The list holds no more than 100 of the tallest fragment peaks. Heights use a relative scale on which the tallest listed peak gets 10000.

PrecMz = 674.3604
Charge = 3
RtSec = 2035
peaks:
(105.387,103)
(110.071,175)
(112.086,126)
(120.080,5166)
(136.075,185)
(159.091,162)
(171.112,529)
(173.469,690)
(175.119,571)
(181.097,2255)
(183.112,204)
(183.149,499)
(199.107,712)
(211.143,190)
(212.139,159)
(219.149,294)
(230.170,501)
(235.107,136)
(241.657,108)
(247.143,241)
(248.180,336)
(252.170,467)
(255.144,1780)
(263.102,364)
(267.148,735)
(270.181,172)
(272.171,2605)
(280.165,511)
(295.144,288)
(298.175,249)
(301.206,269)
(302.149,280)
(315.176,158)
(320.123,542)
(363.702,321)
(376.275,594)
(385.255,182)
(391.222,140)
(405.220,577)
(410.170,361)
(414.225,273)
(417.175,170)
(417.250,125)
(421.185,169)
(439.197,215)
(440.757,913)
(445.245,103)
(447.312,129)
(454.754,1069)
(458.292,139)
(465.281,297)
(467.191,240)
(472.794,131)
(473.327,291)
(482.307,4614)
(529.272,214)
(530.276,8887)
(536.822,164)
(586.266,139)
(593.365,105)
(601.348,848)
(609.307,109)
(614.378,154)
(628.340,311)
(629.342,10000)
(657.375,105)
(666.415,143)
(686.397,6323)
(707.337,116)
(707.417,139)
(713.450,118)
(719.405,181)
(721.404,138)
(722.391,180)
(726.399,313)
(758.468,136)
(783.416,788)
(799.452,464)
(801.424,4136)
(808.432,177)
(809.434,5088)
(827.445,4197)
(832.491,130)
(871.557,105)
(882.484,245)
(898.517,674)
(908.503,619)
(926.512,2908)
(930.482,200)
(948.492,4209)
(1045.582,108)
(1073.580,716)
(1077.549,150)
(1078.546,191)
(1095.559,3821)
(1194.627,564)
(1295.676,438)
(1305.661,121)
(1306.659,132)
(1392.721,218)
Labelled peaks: 112.086 immonium R-17; 120.080 immonium F; 171.112 int(PT-28); 175.119 y1; 181.097 int(PT-18); 183.149 int(PI-28); 199.107 int(PT); 211.143 int(PI); 219.149 int(VF-28); 230.170 intact tag; 235.107 int(FD-28); 241.657 y4^2+; 247.143 int(VF); 255.144 y2-17; 263.102 int(FD); 267.148 int(FF-28); 272.171 y2; 280.165 int(VPT-18); 295.144 int(FF); 298.175 int(VPT); 301.206 b1; 302.149 int(GFP); 320.123 int(FDG); 385.255 y3; 410.170 int(FFD); 417.175 int(DGFP); 445.245 int(PTVF); 465.281 y4-17; 467.191 int(FFDG); 482.307 y4; 530.276 b4; 601.348 a5; 629.342 b5; 686.397 y6; 707.337 int(PTVFFD); 726.399 b6; 783.416 y7-18; 799.452 a7; 801.424 y7; 809.434 b7-18; 827.445 b7; 898.517 a8; 908.503 b8-18; 926.512 b8; 930.482 y8-18; 948.492 y8; 1045.582 a9; 1073.580 b9; 1077.549 y9-18; 1078.546 y9-18 iso1; 1095.559 y9; 1194.627 y10; 1295.676 y11
Sequence: (+229.16)-AGGDVPTVFFDGFPIPR - firm, 99%
Monoisotopic mass: 2020.0621 Da
Matched intensity: 88%
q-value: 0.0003
Protein's organism: Chaetomium thermophilum
Observed mass: 2020.059 Da
Order not shown by the fragments: G2-D4, G12-F13

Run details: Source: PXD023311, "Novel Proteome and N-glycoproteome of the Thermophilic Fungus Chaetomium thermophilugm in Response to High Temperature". The sample comes from Thermochaetoides thermophila. Recorded for this sample: strain: CGMCC 3.17990; material: mycelium; medium: CCM medium; time: 3 days growth; temperature: 30, 50 and 55 °C mixed in one TMT set; fraction: 13. The sample was digested using trypsin. Acquired on Q Exactive Plus with HCD.